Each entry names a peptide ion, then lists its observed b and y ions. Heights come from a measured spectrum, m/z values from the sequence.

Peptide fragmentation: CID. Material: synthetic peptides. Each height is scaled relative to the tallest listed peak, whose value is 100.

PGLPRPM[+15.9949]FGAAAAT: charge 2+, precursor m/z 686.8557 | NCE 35
<p m="268.17" h="4"/> = b3,
<p m="365.22" h="6"/> = b4,
<p m="456.74" h="1"/> = b8²⁺,
<p m="485.25" h="2"/> = b9²⁺,
<p m="521.32" h="16"/> = b5,
<p m="553.28" h="5"/> = y11²⁺,
<p m="556.29" h="25"/> = b11²⁺,
<p m="591.81" h="100"/> = b12²⁺,
<p m="609.82" h="2"/> = y12²⁺,
<p m="618.37" h="10"/> = b6,
<p m="627.33" h="77"/> = b13²⁺,
<p m="638.33" h="2"/> = y13²⁺,
<p m="765.41" h="4"/> = b7,
<p m="852.39" h="2"/> = y9,
<p m="912.48" h="4"/> = b8,
<p m="969.50" h="2"/> = b9,
<p m="1040.53" h="6"/> = b10,
<p m="1105.55" h="6"/> = y11,
<p m="1111.57" h="6"/> = b11,
<p m="1182.61" h="6"/> = b12

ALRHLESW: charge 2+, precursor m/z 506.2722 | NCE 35
<p m="185.13" h="2"/> = b2,
<p m="205.10" h="42"/> = y1,
<p m="292.13" h="66"/> = y2,
<p m="296.19" h="5"/> = b5²⁺,
<p m="336.16" h="10"/> = y5²⁺,
<p m="341.23" h="13"/> = b3,
<p m="360.71" h="36"/> = b6²⁺,
<p m="404.23" h="100"/> = b7²⁺,
<p m="414.21" h="6"/> = y6²⁺,
<p m="421.17" h="6"/> = y3,
<p m="470.75" h="7"/> = y7²⁺,
<p m="478.29" h="21"/> = b4,
<p m="534.26" h="4"/> = y4,
<p m="591.37" h="46"/> = b5,
<p m="671.31" h="11"/> = y5,
<p m="720.42" h="95"/> = b6,
<p m="807.45" h="33"/> = b7,
<p m="827.42" h="8"/> = y6

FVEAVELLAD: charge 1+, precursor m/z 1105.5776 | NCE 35
<p m="447.22" h="1"/> = b4,
<p m="546.29" h="2"/> = b5,
<p m="560.29" h="3"/> = y5,
<p m="659.36" h="3"/> = y6,
<p m="675.33" h="4"/> = b6,
<p m="730.40" h="5"/> = y7,
<p m="788.42" h="31"/> = b7,
<p m="859.44" h="16"/> = y8,
<p m="901.50" h="79"/> = b8,
<p m="972.54" h="100"/> = b9

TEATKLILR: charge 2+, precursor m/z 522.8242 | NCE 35
<p m="175.12" h="6"/> = y1,
<p m="231.10" h="22"/> = b2,
<p m="288.20" h="8"/> = y2,
<p m="302.13" h="9"/> = b3,
<p m="321.74" h="4"/> = y5²⁺,
<p m="372.26" h="4"/> = y6²⁺,
<p m="401.29" h="20"/> = y3,
<p m="403.18" h="8"/> = b4,
<p m="407.78" h="90"/> = y7²⁺,
<p m="472.30" h="13"/> = y8²⁺,
<p m="514.37" h="100"/> = y4,
<p m="531.28" h="2"/> = b5,
<p m="642.47" h="27"/> = y5,
<p m="644.36" h="8"/> = b6,
<p m="743.51" h="30"/> = y6,
<p m="757.45" h="6"/> = b7,
<p m="814.55" h="49"/> = y7,
<p m="870.53" h="7"/> = b8

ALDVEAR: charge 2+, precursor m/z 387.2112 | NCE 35
<p m="175.12" h="3"/> = y1,
<p m="185.13" h="34"/> = b2,
<p m="246.16" h="4"/> = y2,
<p m="295.15" h="1"/> = y5²⁺,
<p m="300.16" h="13"/> = b3,
<p m="351.69" h="3"/> = y6²⁺,
<p m="375.20" h="15"/> = y3,
<p m="399.22" h="5"/> = b4,
<p m="474.27" h="12"/> = y4,
<p m="528.27" h="3"/> = b5,
<p m="589.29" h="100"/> = y5,
<p m="599.30" h="1"/> = b6

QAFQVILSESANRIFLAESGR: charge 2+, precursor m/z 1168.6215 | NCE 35
<p m="448.22" h="11"/> = y4,
<p m="519.25" h="33"/> = y5,
<p m="574.30" h="11"/> = b5,
<p m="632.34" h="44"/> = y6,
<p m="660.85" h="100"/> = y12²⁺,
<p m="687.38" h="22"/> = b6,
<p m="725.38" h="11"/> = y13²⁺,
<p m="779.40" h="67"/> = y7,
<p m="825.43" h="22"/> = y15²⁺,
<p m="881.98" h="22"/> = y16²⁺,
<p m="892.49" h="78"/> = y8,
<p m="931.51" h="44"/> = y17²⁺,
<p m="995.54" h="33"/> = y18²⁺,
<p m="1016.54" h="33"/> = b9,
<p m="1048.59" h="22"/> = y9,
<p m="1069.07" h="33"/> = y19²⁺,
<p m="1081.57" h="22"/> = b20²⁺,
<p m="1103.57" h="44"/> = b10,
<p m="1104.59" h="78"/> = y20²⁺,
<p m="1233.67" h="11"/> = y11,
<p m="1320.70" h="89"/> = y12,
<p m="1444.75" h="33"/> = b13,
<p m="1536.78" h="11"/> = y14,
<p m="1557.84" h="22"/> = b14,
<p m="1649.86" h="11"/> = y15,
<p m="1704.91" h="22"/> = b15,
<p m="1889.03" h="11"/> = b17

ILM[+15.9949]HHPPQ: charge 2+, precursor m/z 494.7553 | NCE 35
<p m="227.18" h="6"/> = b2,
<p m="244.13" h="15"/> = y2,
<p m="324.67" h="3"/> = b5²⁺,
<p m="341.18" h="100"/> = y3,
<p m="373.19" h="2"/> = b6²⁺,
<p m="374.21" h="4"/> = b3,
<p m="381.67" h="14"/> = y6²⁺,
<p m="421.72" h="7"/> = b7²⁺,
<p m="438.21" h="21"/> = y7²⁺,
<p m="478.24" h="12"/> = y4,
<p m="511.27" h="6"/> = b4,
<p m="615.30" h="13"/> = y5,
<p m="648.33" h="60"/> = b5,
<p m="745.38" h="3"/> = b6,
<p m="762.34" h="20"/> = y6

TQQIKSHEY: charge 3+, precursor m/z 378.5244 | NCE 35
<p m="182.08" h="16"/> = y1,
<p m="230.11" h="26"/> = b2,
<p m="311.12" h="7"/> = y2,
<p m="332.16" h="14"/> = y5²⁺,
<p m="358.17" h="12"/> = b3,
<p m="388.70" h="12"/> = y6²⁺,
<p m="412.22" h="26"/> = b7²⁺,
<p m="452.73" h="84"/> = y7²⁺,
<p m="471.26" h="5"/> = b4,
<p m="476.75" h="47"/> = b8²⁺,
<p m="516.76" h="100"/> = y8²⁺,
<p m="535.21" h="9"/> = y4

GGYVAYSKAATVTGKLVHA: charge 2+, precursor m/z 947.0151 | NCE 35
<p m="278.11" h="1"/> = b3,
<p m="326.18" h="2"/> = y3,
<p m="439.27" h="4"/> = y4,
<p m="448.22" h="5"/> = b5,
<p m="449.23" h="2"/> = b9²⁺,
<p m="498.80" h="4"/> = y10²⁺,
<p m="535.27" h="4"/> = b11²⁺,
<p m="567.36" h="2"/> = y5,
<p m="598.36" h="4"/> = y12²⁺,
<p m="611.28" h="6"/> = b6,
<p m="624.38" h="6"/> = y6,
<p m="641.88" h="1"/> = y13²⁺,
<p m="663.84" h="1"/> = b14²⁺,
<p m="698.31" h="5"/> = b7,
<p m="723.41" h="3"/> = y14²⁺,
<p m="725.43" h="18"/> = y7,
<p m="727.89" h="2"/> = b15²⁺,
<p m="758.93" h="3"/> = y15²⁺,
<p m="784.43" h="6"/> = b16²⁺,
<p m="808.46" h="6"/> = y16²⁺,
<p m="824.50" h="7"/> = y8,
<p m="826.41" h="6"/> = b8,
<p m="833.96" h="10"/> = b17²⁺,
<p m="889.99" h="12"/> = y17²⁺,
<p m="897.45" h="15"/> = b9,
<p m="902.49" h="100"/> = b18²⁺,
<p m="918.50" h="4"/> = y18²⁺,
<p m="925.55" h="30"/> = y9,
<p m="968.48" h="11"/> = b10,
<p m="996.58" h="19"/> = y10,
<p m="1067.62" h="25"/> = y11,
<p m="1069.53" h="6"/> = b11,
<p m="1168.60" h="10"/> = b12,
<p m="1195.72" h="9"/> = y12,
<p m="1269.65" h="6"/> = b13,
<p m="1282.75" h="15"/> = y13,
<p m="1326.67" h="1"/> = b14,
<p m="1445.81" h="7"/> = y14,
<p m="1454.76" h="8"/> = b15,
<p m="1516.85" h="4"/> = y15,
<p m="1567.85" h="7"/> = b16,
<p m="1666.92" h="23"/> = b17

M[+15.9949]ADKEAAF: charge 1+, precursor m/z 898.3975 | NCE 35
<p m="334.11" h="10"/> = b3,
<p m="462.20" h="12"/> = b4,
<p m="565.30" h="17"/> = y5,
<p m="591.24" h="34"/> = b5,
<p m="662.28" h="47"/> = b6,
<p m="680.33" h="12"/> = y6,
<p m="733.32" h="100"/> = b7,
<p m="751.36" h="4"/> = y7

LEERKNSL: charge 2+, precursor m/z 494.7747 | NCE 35
<p m="219.13" h="8"/> = y2,
<p m="243.13" h="24"/> = b2,
<p m="264.64" h="3"/> = b4²⁺,
<p m="309.19" h="4"/> = y5²⁺,
<p m="328.69" h="3"/> = b5²⁺,
<p m="333.18" h="6"/> = y3,
<p m="372.18" h="7"/> = b3,
<p m="373.71" h="68"/> = y6²⁺,
<p m="385.71" h="25"/> = b6²⁺,
<p m="429.23" h="53"/> = b7²⁺,
<p m="438.23" h="100"/> = y7²⁺,
<p m="461.27" h="3"/> = y4,
<p m="528.28" h="6"/> = b4,
<p m="617.37" h="19"/> = y5,
<p m="656.37" h="21"/> = b5,
<p m="746.42" h="26"/> = y6,
<p m="770.42" h="10"/> = b6,
<p m="857.45" h="4"/> = b7,
<p m="875.46" h="10"/> = y7

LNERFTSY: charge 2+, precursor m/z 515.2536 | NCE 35
<p m="182.08" h="56"/> = y1,
<p m="228.13" h="21"/> = b2,
<p m="269.11" h="72"/> = y2,
<p m="357.18" h="8"/> = b3,
<p m="370.16" h="7"/> = y3,
<p m="381.20" h="2"/> = b6²⁺,
<p m="401.69" h="12"/> = y6²⁺,
<p m="424.72" h="42"/> = b7²⁺,
<p m="458.71" h="6"/> = y7²⁺,
<p m="660.35" h="25"/> = b5,
<p m="673.33" h="16"/> = y5,
<p m="761.39" h="96"/> = b6,
<p m="802.37" h="53"/> = y6,
<p m="848.43" h="100"/> = b7,
<p m="916.42" h="13"/> = y7

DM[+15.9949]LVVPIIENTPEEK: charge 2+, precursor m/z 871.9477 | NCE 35
<p m="263.07" h="4"/> = b2,
<p m="376.15" h="14"/> = b3,
<p m="475.22" h="24"/> = b4,
<p m="502.25" h="6"/> = y4,
<p m="574.29" h="30"/> = b5,
<p m="585.31" h="1"/> = y10²⁺,
<p m="603.30" h="1"/> = y5,
<p m="634.84" h="1"/> = y11²⁺,
<p m="717.34" h="2"/> = y6,
<p m="740.92" h="2"/> = y13²⁺,
<p m="784.43" h="3"/> = b7,
<p m="814.43" h="3"/> = y14²⁺,
<p m="846.38" h="6"/> = y7,
<p m="897.51" h="4"/> = b8,
<p m="959.47" h="5"/> = y8,
<p m="1026.55" h="2"/> = b9,
<p m="1169.60" h="100"/> = y10,
<p m="1241.64" h="6"/> = b11,
<p m="1268.67" h="32"/> = y11,
<p m="1367.74" h="4"/> = y12,
<p m="1480.83" h="2"/> = y13

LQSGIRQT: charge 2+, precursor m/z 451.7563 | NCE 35
<p m="242.15" h="45"/> = b2,
<p m="329.18" h="7"/> = b3,
<p m="386.20" h="3"/> = b4,
<p m="392.23" h="13"/> = b7²⁺,
<p m="395.21" h="7"/> = y7²⁺,
<p m="404.23" h="10"/> = y3,
<p m="499.29" h="4"/> = b5,
<p m="517.31" h="3"/> = y4,
<p m="574.33" h="14"/> = y5,
<p m="655.39" h="2"/> = b6,
<p m="661.36" h="100"/> = y6,
<p m="783.45" h="1"/> = b7